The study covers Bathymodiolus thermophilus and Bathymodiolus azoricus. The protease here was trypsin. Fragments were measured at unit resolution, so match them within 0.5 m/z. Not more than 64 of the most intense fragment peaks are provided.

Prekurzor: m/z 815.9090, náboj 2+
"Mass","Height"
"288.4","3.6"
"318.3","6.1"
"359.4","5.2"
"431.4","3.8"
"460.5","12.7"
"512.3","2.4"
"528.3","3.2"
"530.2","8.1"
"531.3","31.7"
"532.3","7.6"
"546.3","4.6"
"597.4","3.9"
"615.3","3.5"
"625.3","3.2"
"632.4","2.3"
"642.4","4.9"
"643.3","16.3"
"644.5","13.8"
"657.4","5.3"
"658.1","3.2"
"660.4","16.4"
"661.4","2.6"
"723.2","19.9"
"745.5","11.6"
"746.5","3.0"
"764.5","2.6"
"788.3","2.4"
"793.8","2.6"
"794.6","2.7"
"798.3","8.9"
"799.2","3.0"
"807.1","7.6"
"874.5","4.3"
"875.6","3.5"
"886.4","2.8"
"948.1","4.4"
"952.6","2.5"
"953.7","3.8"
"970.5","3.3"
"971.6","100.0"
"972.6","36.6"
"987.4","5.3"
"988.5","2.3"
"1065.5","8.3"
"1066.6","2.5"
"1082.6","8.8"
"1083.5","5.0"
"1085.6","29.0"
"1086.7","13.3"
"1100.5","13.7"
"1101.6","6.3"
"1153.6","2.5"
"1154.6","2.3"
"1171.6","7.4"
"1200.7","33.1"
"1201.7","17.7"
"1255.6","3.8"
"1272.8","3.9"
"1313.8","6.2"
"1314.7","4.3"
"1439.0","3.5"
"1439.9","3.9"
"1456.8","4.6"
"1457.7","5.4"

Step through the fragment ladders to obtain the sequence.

Neutral mass 1629.803 Da (precursor m/z 815.9090, 2+).

Starting from water plus a proton (19.018), the y series reads from the C-terminus:
y2 288.4: +269.4 = perhaps L/I + R (order unknown)
y3 359.4: +71.0 = A
y4 460.5: +101.1 = T
y5 531.3: +70.8 = A
y6 644.5: +113.2 = L/I
y7 745.5: +101.0 = T
y8 874.5: +129.0 = E
y9 971.6: +97.1 = P
y10 1085.6: +114.0 = N
y11 1200.7: +115.1 = D
y12 1313.8: +113.1 = L/I
Intact peptide (MH+) less the final y ion: 317.0 = perhaps M + W (order unknown)

b ions: N-terminus first, starting mass one proton (1.007):
b? 318.3: +317.3 = perhaps M + W (order unknown)
b? 431.4: +113.1 = L/I
b? 546.3: +114.9 = D
b? 660.4: +114.1 = N
b? 886.4: +226.0 = perhaps E + P, or L/I + L/I (order unknown)
b? 987.4: +101.0 = T
b? 1100.5: +113.1 = L/I
b? 1171.6: +71.1 = A
b? 1272.8: +101.2 = T
b? 1456.8: +184.0 = perhaps A + L/I, or P + S (order unknown)
End of the b ladder to MH+ - H2O: 156.0 = R

Between the cleavages of b 1456.8 and y 288.4, by the precursor mass: 113.4 = L/I

These steps get as far as [gap 317.3]LDNPETLATALR, leaving the gaps open. L = Leu or Ile.

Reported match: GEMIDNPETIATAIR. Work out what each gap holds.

GEM accounts for the 317.3 gap (calc. 317.105).
Calculated mass 1629.803 Da; observed 1629.803 Da.

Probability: 0.99
Ion assignments: y9 (971.6) | y9 13C (972.6) | y11 (1200.7) | y5 (531.3) | y10 (1085.6) | y13++ (723.2) | y11 13C (1201.7) | b6 (660.4) | b6-NH3 (643.3) | y6 (644.5) | b10 (1100.5) | y10 13C (1086.7) | y4 (460.5) | y7 (745.5) | b10-H2O (1082.6) | y5 13C (532.3) | precursor-H2O++ (807.1) | b11 (1171.6) | b10 13C (1101.6) | y12 (1313.8) | b3 (318.3) | y12++ (657.4) | b9 (987.4) | y3 (359.4) | b6-H2O (642.4) | b5 (546.3) | b14 (1456.8) | y8 (874.5) | y12 13C (1314.7) | b12 (1272.8) | b14-NH3 (1439.9) | y9-H2O (953.7) | b12-NH3 (1255.6) | b4 (431.4) | y2 (288.4) | b9-NH3 (970.5) | b5-H2O (528.3) | y7 13C (746.5) | b8 (886.4) | b6 13C (661.4) | b11-H2O (1153.6) | a6 (632.4) | b9 13C (988.5)